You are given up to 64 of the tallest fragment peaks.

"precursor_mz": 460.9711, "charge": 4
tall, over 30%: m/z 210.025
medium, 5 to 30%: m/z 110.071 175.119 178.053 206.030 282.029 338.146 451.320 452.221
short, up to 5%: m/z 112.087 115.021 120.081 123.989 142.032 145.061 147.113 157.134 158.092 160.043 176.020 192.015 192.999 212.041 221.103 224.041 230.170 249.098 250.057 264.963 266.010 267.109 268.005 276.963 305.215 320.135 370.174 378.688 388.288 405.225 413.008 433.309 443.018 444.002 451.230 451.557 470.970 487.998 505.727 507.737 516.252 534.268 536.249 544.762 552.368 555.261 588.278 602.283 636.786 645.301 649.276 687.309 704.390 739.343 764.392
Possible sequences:
1. EHAITNSGQFHC(+57.02)QRR (firm)
Modifications: carbamidomethylation on C12
Elemental formula: C75H117N29O24S
Intensity explained: 27%
Bonds covered: 10 of 14
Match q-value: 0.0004
Organism: Mus musculus
Observed mass: 1839.855 Da
Fragment matches:
| m/z | ion |
|---|---|
| 110.071 | immonium H |
| 175.119 | y1 |
| 452.221 | y6²⁺ |
| 338.146 | b3 |
| 267.109 | b2 |
| 588.278 | y9²⁺ |
| 249.098 | b2-H2O |
| 544.762 | y8²⁺ |
| 320.135 | b3-H2O |
| 120.081 | immonium F |
| 602.283 | y4-NH3 |
| 516.252 | y7²⁺ |
| 687.309 | y11-NH3²⁺ |
| 378.688 | y5²⁺ |
| 645.301 | y10²⁺ |
| 536.249 | y8-NH3²⁺ |
| 507.737 | y7-NH3²⁺ |
| 370.174 | y5-NH3²⁺ |
| 451.230 | b4 |
| 636.786 | y10-NH3²⁺ |
| 534.268 | b5-H2O |
| 739.343 | y5-NH3 |
| 112.087 | immonium R-NH3 |
| 158.092 | y1-NH3 |

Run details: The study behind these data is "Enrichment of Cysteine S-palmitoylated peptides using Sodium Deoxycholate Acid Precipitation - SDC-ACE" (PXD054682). The study's record names Acyrthosiphon pisum and Mus musculus. Sample conditions: material: tissue membrane protein fraction (pooled TMT mix of six tissues); tmt channels: kidney, heart, brain, liver, brown adipose tissue, white adipose tissue (2 replicates each), tissue mixture; extract: SDC-ACE enriched de-palmitoylated peptides; method: TMTpro labelling, high pH RP fractionation, Orbitrap Exploris 480, HCD; fraction: high pH fraction 05. Peptides were generated by digestion with trypsin. Fragmentation used: HCD.